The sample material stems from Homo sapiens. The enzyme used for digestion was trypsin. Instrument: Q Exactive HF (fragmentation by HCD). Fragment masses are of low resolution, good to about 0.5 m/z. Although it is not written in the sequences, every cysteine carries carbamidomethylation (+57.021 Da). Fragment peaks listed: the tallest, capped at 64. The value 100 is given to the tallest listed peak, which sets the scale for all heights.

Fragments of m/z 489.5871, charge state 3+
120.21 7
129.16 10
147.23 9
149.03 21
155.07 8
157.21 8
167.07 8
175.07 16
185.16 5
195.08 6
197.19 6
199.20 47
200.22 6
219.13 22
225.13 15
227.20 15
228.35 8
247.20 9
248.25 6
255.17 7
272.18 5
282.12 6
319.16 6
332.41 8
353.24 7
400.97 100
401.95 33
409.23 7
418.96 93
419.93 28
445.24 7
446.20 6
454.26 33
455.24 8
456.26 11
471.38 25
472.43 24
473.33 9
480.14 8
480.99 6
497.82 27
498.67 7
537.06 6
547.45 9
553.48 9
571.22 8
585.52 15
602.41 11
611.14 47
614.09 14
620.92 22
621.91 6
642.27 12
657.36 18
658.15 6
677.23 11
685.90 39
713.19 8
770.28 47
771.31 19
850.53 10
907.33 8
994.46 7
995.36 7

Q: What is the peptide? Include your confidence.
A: LIFVSHGAGEHSGR, 99%

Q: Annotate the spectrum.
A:
- 175.07: y1
- 319.16: y3
- 456.26: y4
- 642.27: y6
- 713.19: y7
- 770.28: y8
- 907.33: y9
- 454.26: y9^2
- 994.46: y10
- 497.82: y10^2
- 547.45: y11^2
- 620.92: y12^2
- 677.23: y13^2
- 227.20: b2
- 199.20: a2
- 120.21: F immonium
- 771.31: y8 13C

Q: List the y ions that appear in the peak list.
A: y1, y3, y4, y6, y7, y8, y9, y10, y11, y12 and y13.

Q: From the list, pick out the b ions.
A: b2.

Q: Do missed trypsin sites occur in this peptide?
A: No missed sites.